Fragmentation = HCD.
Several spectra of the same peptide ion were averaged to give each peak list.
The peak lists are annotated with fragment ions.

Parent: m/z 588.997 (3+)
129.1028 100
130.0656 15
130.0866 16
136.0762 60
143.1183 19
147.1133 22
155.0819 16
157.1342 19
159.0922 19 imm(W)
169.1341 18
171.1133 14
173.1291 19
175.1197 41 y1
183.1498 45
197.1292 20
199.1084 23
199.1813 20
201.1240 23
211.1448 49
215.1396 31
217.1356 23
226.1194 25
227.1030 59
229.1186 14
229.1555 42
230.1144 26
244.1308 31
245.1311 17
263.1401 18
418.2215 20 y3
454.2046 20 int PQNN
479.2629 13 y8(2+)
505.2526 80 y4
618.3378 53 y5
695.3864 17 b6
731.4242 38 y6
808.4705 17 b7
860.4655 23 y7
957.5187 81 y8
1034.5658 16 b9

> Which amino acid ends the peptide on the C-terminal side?
The residue is arginine (R).

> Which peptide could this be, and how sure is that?
1) LKPQNNLPELISGWR | 99%

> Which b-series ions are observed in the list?
b6, b7 and b9.

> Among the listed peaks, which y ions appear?
y1, y3, y4, y5, y6, y7 and y8.